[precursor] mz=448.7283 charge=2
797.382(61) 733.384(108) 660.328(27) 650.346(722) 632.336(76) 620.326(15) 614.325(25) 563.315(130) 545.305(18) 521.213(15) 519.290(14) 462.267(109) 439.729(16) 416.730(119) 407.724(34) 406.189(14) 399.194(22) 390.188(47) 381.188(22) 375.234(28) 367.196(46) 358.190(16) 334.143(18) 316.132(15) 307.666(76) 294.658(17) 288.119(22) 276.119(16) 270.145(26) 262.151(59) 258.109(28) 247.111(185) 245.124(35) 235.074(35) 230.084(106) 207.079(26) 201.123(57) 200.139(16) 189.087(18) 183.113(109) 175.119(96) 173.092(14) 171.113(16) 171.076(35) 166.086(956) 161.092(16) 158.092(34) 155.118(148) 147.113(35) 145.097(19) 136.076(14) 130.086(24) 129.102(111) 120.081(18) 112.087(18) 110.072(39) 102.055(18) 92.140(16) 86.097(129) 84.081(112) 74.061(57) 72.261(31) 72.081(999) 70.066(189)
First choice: VM[Oxidation]STSLSR
How sure: 99%
Elemental formula: C35H65N11O14S
Calculated monoisotopic mass: 895.4433 Da
Cleavages seen: 7 of 7
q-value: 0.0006
From protein: 4-aminobutyrate aminotransferase (COPRO5265_1072, B5Y9D6)
Organism: Coprothermobacter proteolyticus
Peak labels:
immonium V 72.081
y6 650.346
b2 247.111
y5 563.315
immonium L/I 86.097
precursor-CH4SO²⁺ 416.730
y4 462.267
b2-CH4SO 183.113
y7-CH4SO 733.384
y1 175.119
y6-H2O 632.336
y7 797.382
y2 262.151
SL internal 201.123
immonium T 74.061
y7-H2O²⁺ 390.188
y7-CH4SO²⁺ 367.196
M[Oxidation]S internal 235.074
y2-NH3 245.124
ST-H2O internal 171.076
y1-NH3 158.092
STS-H2O internal 258.109
y3 375.234
b3-CH4SO 270.145
M[Oxidation]S-CO internal 207.079
y7²⁺ 399.194
immonium R-NH3 112.087
ST internal 189.087
y5-H2O 545.305
b3 334.143
STS internal 276.119
ST-CO internal 161.092
b3-H2O 316.132

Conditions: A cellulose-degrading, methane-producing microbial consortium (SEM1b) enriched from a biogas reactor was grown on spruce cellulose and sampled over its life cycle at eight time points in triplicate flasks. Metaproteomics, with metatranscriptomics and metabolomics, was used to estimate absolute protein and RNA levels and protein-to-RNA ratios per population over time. Sample details: organism: SEM1b microbial consortium (Ruminiclostridium thermocellum, Coprothermobacter proteolyticus, Methanothermobacter thermautotrophicus and others); material: cells from culture; medium: spruce cellulose medium; time: 23 h. The digest was prepared with trypsin. The peptide ions were fragmented by HCD; the mass spectrometer was Q Exactive.